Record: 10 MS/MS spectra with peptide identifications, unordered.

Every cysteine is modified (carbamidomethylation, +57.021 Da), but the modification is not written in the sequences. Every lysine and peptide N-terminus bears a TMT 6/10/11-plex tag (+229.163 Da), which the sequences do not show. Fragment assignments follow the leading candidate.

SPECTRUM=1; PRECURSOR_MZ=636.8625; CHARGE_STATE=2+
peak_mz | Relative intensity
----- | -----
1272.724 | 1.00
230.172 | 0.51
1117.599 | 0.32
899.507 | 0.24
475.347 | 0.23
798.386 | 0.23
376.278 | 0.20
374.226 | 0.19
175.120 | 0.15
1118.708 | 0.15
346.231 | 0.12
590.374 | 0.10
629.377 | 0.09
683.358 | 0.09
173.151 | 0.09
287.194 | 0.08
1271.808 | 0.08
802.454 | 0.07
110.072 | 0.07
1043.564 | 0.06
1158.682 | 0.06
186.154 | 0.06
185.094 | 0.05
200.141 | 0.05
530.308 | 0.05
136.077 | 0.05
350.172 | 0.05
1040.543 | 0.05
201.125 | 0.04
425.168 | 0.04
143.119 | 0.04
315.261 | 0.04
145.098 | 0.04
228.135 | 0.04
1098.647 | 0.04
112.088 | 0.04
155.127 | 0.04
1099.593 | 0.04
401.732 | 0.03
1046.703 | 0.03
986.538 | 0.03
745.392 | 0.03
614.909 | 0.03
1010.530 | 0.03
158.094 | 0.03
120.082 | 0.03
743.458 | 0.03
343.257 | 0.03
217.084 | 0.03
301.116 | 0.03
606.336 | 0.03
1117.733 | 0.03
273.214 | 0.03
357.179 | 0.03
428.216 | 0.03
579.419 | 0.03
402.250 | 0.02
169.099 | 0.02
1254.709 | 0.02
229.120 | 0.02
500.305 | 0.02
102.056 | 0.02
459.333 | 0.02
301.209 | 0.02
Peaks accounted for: 1272.724 (parent) | 230.172 (cleaved tag) | 899.507 (y6) | 475.347 (y2) | 798.386 (b6) | 376.278 (y1) | 374.226 (b2) | 346.231 (a2) | 590.374 (y3) | 683.358 (b5) | 287.194 (b1) | 802.454 (y5) | 425.168 (int(PPDD)) | 401.732 (y5^2) | 986.538 (y7)
Rank 1: GSPPDDVK
P(correct): 99%
Other possibilities: n/a
Mods: only the fixed ones
Chemical formula: C50[13C]8H95N11[15N]2O18
Calculated monoisotopic mass: 1271.7127 Da

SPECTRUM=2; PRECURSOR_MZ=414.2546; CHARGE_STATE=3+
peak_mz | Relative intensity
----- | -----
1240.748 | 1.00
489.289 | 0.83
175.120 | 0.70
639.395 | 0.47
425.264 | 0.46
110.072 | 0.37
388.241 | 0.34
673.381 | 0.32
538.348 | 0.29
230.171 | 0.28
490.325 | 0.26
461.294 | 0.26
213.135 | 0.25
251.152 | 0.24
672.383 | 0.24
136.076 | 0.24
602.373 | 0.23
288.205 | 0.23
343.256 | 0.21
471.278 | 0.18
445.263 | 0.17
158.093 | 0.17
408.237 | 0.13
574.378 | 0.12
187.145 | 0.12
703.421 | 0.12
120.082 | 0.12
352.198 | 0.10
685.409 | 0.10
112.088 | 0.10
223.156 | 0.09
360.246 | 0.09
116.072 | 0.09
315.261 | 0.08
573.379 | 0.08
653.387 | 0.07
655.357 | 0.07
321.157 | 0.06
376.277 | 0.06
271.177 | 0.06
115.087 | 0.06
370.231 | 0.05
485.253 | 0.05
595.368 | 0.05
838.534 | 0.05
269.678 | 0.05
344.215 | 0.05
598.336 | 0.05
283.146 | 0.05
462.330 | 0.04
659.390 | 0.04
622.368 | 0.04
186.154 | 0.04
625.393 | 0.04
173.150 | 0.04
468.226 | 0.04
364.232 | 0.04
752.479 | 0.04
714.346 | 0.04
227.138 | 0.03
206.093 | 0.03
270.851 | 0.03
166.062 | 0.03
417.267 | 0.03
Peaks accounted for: 489.289 (b3) | 175.120 (y1) | 639.395 (y5) | 425.264 (y3) | 110.072 (imm(H)) | 388.241 (b2) | 538.348 (y4) | 230.171 (cleaved tag) | 461.294 (a3) | 213.135 (y3^2) | 251.152 (int(LH)) | 602.373 (b4) | 288.205 (y2) | 471.278 (b3-H2O) | 158.093 (y1-NH3) | 408.237 (y3-NH3) | 574.378 (a4) | 703.421 (b5) | 352.198 (int(TLH)) | 685.409 (b5-H2O) | 112.088 (imm(R-NH3)) | 223.156 (int(LH-CO)) | 360.246 (a2) | 271.177 (y2-NH3) | 370.231 (b2-H2O) | 269.678 (y4^2) | 622.368 (y5-NH3) | 752.479 (y6)
Rank 1: GTTITLHLR
P(correct): 90%
Other possibilities: n/a
Mods: only the fixed ones
Chemical formula: C52[13C]4H98N15[15N]O15
Calculated monoisotopic mass: 1239.7502 Da
Organism: Cupriavidus necator

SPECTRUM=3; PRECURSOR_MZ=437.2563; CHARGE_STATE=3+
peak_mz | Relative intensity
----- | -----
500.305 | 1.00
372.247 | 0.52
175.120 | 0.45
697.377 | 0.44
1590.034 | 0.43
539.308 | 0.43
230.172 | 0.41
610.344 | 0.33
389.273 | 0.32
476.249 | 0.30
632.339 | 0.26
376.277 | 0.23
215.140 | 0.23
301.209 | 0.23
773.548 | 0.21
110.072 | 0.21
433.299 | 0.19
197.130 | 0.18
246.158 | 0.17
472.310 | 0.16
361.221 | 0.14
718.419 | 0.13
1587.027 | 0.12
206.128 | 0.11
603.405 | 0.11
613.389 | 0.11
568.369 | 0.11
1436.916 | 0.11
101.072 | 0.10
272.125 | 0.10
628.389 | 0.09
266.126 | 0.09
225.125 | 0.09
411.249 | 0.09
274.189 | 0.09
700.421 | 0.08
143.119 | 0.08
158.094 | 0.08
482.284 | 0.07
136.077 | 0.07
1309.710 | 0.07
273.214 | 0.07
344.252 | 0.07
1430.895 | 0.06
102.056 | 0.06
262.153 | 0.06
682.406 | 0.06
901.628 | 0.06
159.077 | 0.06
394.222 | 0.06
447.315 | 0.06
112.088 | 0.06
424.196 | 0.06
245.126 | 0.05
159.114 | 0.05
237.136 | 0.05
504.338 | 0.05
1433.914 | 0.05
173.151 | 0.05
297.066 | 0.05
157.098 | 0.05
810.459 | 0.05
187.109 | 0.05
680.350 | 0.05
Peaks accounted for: 500.305 (b3) | 372.247 (b2) | 175.120 (y1) | 697.377 (y7) | 539.308 (y5) | 230.172 (cleaved tag) | 610.344 (y6) | 301.209 (b1) | 110.072 (imm(H)) | 472.310 (a3) | 206.128 (y3^2) | 613.389 (b4) | 101.072 (imm(Q)) | 266.126 (int(GAH)) | 411.249 (y3) | 274.189 (y2) | 700.421 (b5) | 158.094 (y1-NH3) | 482.284 (y4) | 273.214 (a1) | 344.252 (a2) | 682.406 (b5-H2O) | 159.077 (int(SA)) | 394.222 (y3-NH3) | 112.088 (imm(R-NH3)) | 237.136 (int(HV)) | 810.459 (y8) | 680.350 (y7-NH3)
Rank 1: AAQISAGAHVR
P(correct): 99%
Other possibilities: n/a
Mods: only the fixed ones
Chemical formula: C53[13C]4H97N18[15N]O16
Calculated monoisotopic mass: 1308.7465 Da
Organism: Cupriavidus necator

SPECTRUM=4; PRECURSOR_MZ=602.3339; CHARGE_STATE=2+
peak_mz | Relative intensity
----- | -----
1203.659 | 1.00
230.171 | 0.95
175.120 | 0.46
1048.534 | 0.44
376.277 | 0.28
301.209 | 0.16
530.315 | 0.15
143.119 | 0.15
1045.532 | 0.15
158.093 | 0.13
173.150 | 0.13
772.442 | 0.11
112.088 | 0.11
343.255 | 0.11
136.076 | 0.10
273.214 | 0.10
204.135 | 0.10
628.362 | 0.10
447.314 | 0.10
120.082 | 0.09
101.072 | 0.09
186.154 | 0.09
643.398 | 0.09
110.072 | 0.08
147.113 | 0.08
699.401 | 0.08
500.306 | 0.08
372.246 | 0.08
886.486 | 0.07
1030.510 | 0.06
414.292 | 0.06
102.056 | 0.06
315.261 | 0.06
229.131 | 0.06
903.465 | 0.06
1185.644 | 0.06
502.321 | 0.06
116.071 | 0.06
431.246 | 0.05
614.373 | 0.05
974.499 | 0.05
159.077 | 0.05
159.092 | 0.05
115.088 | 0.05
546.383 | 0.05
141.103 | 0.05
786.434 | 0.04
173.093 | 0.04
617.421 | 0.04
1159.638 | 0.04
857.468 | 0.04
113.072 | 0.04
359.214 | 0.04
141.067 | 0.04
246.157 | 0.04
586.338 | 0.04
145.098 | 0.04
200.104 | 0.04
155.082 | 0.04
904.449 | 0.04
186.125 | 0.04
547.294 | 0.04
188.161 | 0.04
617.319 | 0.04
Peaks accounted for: 230.171 (cleaved tag) | 175.120 (y1) | 301.209 (b1) | 158.093 (y1-NH3) | 112.088 (imm(R-NH3)) | 273.214 (a1) | 628.362 (b4) | 101.072 (imm(Q)) | 699.401 (b5) | 500.306 (b3) | 372.246 (b2) | 229.131 (y2-NH3) | 903.465 (y9) | 786.434 (b6) | 857.468 (b7) | 246.157 (y2)
Rank 1: AAQQASATAR
P(correct): 99%
Other possibilities: n/a
Mods: only the fixed ones
Chemical formula: C46[13C]4H87N16[15N]O17
Calculated monoisotopic mass: 1202.6570 Da
Organism: Cupriavidus necator

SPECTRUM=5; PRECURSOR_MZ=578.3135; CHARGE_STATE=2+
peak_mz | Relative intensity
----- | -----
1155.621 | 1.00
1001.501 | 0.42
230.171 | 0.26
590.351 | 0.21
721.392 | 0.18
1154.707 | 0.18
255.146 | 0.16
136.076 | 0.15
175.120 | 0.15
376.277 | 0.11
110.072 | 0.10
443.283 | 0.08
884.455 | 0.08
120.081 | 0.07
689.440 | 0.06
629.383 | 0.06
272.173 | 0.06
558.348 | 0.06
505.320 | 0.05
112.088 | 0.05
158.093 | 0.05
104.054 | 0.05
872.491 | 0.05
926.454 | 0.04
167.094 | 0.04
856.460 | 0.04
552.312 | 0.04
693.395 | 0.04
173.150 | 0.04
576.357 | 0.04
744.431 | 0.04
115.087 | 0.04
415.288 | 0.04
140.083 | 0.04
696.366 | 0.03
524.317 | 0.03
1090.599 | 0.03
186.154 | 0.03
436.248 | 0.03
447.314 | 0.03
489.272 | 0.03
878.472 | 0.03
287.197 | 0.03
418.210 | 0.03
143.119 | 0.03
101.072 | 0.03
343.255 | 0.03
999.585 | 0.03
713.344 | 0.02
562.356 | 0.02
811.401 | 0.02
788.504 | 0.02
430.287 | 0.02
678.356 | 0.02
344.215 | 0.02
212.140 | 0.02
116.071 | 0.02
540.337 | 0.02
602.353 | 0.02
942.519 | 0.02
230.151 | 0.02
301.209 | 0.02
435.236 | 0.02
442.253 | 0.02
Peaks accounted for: 1155.621 (parent) | 230.171 (cleaved tag) | 590.351 (b4) | 721.392 (b5) | 255.146 (y2-NH3) | 136.076 (imm(Y)) | 175.120 (y1) | 443.283 (b3) | 884.455 (b6) | 120.081 (imm(F)) | 272.173 (y2) | 112.088 (imm(R-NH3)) | 158.093 (y1-NH3) | 104.054 (imm(M)) | 856.460 (a6) | 693.395 (a5) | 415.288 (a3) | 418.210 (y3-NH3) | 713.344 (y5) | 562.356 (a4) | 344.215 (b2) | 435.236 (y3)
Rank 1: GGVFMYPR
P(correct): 99%
Other possibilities: n/a
Mods: only the fixed ones
Chemical formula: C51[13C]4H83N12[15N]O12S
Calculated monoisotopic mass: 1154.6109 Da

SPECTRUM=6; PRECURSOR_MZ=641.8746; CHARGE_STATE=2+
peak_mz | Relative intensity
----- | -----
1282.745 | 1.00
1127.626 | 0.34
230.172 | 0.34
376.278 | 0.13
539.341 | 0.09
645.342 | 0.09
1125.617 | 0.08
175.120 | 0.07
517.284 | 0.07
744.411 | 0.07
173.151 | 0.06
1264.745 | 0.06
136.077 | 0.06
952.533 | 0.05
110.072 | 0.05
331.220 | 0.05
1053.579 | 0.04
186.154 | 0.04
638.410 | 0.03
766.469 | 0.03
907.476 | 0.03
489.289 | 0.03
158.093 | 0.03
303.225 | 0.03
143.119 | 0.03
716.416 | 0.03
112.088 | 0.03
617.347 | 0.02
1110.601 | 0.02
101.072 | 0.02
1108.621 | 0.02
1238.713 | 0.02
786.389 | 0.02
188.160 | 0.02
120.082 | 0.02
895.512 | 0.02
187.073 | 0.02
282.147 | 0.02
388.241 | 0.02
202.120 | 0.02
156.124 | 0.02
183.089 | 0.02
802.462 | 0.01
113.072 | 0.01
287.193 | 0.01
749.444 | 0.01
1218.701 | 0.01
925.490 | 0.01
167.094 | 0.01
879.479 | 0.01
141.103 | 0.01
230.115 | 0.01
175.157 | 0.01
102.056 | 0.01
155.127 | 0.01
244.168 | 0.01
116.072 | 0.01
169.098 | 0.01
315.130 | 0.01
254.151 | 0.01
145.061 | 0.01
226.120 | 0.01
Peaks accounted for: 1282.745 (parent) | 230.172 (cleaved tag) | 376.278 (y1) | 539.341 (y2) | 645.342 (b4) | 517.284 (b3) | 744.411 (b5) | 136.077 (imm(Y)) | 952.533 (y6) | 331.220 (b1) | 638.410 (y3) | 766.469 (y4) | 907.476 (b6) | 489.289 (a3) | 303.225 (a1) | 716.416 (a5) | 617.347 (a4) | 101.072 (imm(Q)) | 895.512 (y5) | 388.241 (b2) | 749.444 (y4-NH3) | 879.479 (a6) | 102.056 (imm(E)) | 315.130 (int(GEQ))
Rank 1: TGEQVYK
P(correct): 99%
Other possibilities: n/a
Mods: only the fixed ones
Chemical formula: C52[13C]8H97N11[15N]2O17
Calculated monoisotopic mass: 1281.7334 Da
Organism: Cupriavidus necator

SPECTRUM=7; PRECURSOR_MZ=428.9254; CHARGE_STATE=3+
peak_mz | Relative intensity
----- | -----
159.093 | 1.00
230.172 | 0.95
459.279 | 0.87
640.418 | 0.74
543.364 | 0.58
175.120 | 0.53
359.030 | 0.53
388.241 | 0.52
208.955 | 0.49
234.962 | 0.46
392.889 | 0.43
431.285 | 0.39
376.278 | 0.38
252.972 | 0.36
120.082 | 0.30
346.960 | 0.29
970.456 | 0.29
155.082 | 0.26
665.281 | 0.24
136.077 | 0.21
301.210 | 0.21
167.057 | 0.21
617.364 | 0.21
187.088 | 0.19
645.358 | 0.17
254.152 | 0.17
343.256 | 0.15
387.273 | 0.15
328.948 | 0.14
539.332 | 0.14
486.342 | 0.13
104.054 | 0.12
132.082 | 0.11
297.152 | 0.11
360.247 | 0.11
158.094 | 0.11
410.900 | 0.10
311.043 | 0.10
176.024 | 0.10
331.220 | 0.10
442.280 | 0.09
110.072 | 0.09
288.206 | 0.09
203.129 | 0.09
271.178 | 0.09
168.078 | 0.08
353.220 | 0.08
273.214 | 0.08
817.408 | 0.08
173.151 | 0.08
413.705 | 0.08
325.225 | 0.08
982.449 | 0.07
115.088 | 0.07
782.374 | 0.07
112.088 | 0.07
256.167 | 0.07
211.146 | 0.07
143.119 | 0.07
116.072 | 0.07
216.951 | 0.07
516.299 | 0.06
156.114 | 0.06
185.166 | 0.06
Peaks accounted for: 159.093 (imm(W)) | 230.172 (cleaved tag) | 459.279 (b3) | 640.418 (y6) | 543.364 (y5) | 175.120 (y1) | 388.241 (b2) | 431.285 (a3) | 301.210 (b1) | 617.364 (a4) | 645.358 (b4) | 254.152 (int(PGV)) | 387.273 (y3) | 486.342 (y4) | 360.247 (a2) | 158.094 (y1-NH3) | 288.206 (y2) | 271.178 (y2-NH3) | 353.220 (int(PGVV)) | 273.214 (a1) | 112.088 (imm(R-NH3)) | 256.167 (int(GVV))
Rank 1: ASAWPGVVIR
P(correct): 99%
Other possibilities: n/a
Mods: only the fixed ones
Chemical formula: C57[13C]4H98N15[15N]O14
Calculated monoisotopic mass: 1283.7553 Da
Organism: Cupriavidus necator

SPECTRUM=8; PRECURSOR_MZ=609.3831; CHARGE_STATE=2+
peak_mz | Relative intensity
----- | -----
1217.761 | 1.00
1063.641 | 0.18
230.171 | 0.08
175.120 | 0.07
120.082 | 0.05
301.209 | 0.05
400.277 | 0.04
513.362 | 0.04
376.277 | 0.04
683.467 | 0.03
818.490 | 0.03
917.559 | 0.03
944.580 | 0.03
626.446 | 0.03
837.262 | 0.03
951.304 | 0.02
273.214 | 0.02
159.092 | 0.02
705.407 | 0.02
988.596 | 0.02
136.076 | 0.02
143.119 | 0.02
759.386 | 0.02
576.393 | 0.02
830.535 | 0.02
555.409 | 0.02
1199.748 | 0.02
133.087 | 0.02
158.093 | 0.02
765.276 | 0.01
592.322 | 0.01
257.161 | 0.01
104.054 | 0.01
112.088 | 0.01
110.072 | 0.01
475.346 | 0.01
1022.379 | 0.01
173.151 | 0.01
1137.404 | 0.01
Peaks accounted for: 1217.761 (parent) | 230.171 (cleaved tag) | 175.120 (y1) | 120.082 (imm(F)) | 301.209 (b1) | 400.277 (b2) | 513.362 (b3) | 683.467 (b5) | 818.490 (y7) | 917.559 (y8) | 944.580 (b7) | 626.446 (b4) | 273.214 (a1) | 705.407 (y6) | 830.535 (b6) | 158.093 (y1-NH3) | 592.322 (y5) | 257.161 (y2-NH3) | 112.088 (imm(R-NH3))
Rank 1: AVIIGFNVR
P(correct): 99%
Other possibilities: n/a
Mods: only the fixed ones
Chemical formula: C54[13C]4H97N14[15N]O13
Calculated monoisotopic mass: 1216.7495 Da
Organism: Cupriavidus necator

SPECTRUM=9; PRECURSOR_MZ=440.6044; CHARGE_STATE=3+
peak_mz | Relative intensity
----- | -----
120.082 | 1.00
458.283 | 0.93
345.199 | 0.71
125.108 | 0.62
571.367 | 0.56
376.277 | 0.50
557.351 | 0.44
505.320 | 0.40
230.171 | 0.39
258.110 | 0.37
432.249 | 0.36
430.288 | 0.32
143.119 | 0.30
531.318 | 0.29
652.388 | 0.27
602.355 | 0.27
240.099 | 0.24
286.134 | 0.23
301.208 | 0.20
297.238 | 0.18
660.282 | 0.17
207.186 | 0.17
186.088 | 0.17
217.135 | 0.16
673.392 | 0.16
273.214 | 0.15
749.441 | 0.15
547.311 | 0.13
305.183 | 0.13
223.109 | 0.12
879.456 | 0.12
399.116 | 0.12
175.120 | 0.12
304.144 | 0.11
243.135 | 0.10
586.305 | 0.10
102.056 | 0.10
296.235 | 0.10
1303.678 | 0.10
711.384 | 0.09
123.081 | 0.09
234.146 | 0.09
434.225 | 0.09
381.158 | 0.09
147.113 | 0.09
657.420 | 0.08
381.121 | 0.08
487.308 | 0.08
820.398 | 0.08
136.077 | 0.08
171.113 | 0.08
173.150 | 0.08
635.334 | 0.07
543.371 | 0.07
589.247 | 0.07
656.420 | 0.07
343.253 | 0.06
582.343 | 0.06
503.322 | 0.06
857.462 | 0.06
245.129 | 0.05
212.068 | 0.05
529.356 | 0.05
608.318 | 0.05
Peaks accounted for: 120.082 (imm(F)) | 458.283 (b2) | 345.199 (b1) | 571.367 (b3) | 376.277 (y1) | 505.320 (y2) | 230.171 (cleaved tag) | 430.288 (a2) | 652.388 (y3) | 749.441 (y4) | 102.056 (imm(E)) | 487.308 (y2-H2O) | 543.371 (a3)
Rank 1: DILPFEK
P(correct): 99%
Other possibilities: n/a
Mods: only the fixed ones
Chemical formula: C57[13C]8H104N10[15N]2O16
Calculated monoisotopic mass: 1318.7902 Da
Organism: Cupriavidus necator

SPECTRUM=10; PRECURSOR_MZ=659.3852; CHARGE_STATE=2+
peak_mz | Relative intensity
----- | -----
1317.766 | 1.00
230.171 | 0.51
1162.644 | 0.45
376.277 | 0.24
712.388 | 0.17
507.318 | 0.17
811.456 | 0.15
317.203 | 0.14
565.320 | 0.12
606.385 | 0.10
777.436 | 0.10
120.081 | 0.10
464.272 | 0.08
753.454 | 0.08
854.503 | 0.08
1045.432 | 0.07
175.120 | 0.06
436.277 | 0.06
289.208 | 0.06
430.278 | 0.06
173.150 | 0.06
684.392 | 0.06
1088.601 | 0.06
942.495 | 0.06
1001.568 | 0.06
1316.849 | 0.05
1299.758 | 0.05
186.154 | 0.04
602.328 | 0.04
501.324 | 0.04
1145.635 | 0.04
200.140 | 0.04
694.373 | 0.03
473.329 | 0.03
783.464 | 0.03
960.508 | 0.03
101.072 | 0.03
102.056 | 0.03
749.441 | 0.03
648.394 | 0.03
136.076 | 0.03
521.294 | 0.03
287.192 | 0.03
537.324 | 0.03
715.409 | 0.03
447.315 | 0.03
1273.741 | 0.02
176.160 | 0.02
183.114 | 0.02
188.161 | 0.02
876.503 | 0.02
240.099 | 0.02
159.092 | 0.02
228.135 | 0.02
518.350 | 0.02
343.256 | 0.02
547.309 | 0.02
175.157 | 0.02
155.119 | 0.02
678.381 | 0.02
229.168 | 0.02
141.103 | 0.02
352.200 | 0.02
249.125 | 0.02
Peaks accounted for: 1317.766 (parent) | 230.171 (cleaved tag) | 376.277 (y1) | 712.388 (b4) | 507.318 (y2) | 811.456 (b5) | 317.203 (b1) | 565.320 (b3) | 606.385 (y3) | 120.081 (imm(F)) | 464.272 (b2) | 753.454 (y4) | 854.503 (y5) | 436.277 (a2) | 289.208 (a1) | 684.392 (a4) | 942.495 (b6) | 1001.568 (y6) | 694.373 (b4-H2O) | 783.464 (a5) | 537.324 (a3) | 547.309 (b3-H2O)
Rank 1: SFTFVMK
P(correct): 99%
Other possibilities: n/a
Mods: only the fixed ones
Chemical formula: C57[13C]8H102N10[15N]2O14S
Calculated monoisotopic mass: 1316.7568 Da
Organism: Cupriavidus necator

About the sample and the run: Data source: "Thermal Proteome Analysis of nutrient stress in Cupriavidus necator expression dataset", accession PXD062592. Organism: Cupriavidus necator H16. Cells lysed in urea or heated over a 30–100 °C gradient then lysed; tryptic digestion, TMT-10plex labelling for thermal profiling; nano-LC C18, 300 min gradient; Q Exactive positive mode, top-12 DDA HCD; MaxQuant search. Protease for the digest: trypsin. The mass spectrometer used for acquisition was Q Exactive. The software merged each recognised isotope cluster into one peak at charge 1.